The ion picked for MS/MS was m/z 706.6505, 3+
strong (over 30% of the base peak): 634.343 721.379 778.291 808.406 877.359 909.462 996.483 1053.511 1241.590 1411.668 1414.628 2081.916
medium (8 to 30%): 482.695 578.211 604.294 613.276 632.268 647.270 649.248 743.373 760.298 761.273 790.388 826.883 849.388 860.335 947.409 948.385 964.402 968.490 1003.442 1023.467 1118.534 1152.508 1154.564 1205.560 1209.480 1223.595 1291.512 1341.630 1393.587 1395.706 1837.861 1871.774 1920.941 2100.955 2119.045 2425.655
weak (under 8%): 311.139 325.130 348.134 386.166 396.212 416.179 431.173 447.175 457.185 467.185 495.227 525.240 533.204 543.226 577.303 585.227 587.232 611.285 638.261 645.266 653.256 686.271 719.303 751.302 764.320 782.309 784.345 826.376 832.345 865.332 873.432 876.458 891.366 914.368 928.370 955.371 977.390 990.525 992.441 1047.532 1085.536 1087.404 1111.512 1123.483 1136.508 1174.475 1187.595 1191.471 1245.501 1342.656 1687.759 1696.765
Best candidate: AC[Propionamide]NAAM[Oxidation]EVSTGSTSSGSTEIK (medium)
Identified fragments:
431.173,b4
634.343,y6
649.248,b6
721.379,y7
761.273,b7-17
778.291,b7
790.388,y8-18
808.406,y8
860.335,b8-17
877.359,b8
909.462,y9
964.402,b9
996.483,y10
1053.511,y11
1154.564,y12
1191.471,b12-18
1209.480,b12
1223.595,y13-18
1241.590,y13
1687.759,y17

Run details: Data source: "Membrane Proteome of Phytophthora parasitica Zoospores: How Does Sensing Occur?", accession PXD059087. In terms of species, the sample is from Phytophthora nicotianae. Experimental condition: material: zoospore flagella membrane fraction; time: zoospore stage; medium: V8 liquid medium, then 2% water agar for 7 days, zoospores released in water; extract: membrane-enriched (Mem-PER), SDS-PAGE gel band in-gel tryptic digest. The proteins underwent trypsin digestion. Acquisition instrument: timsTOF Pro.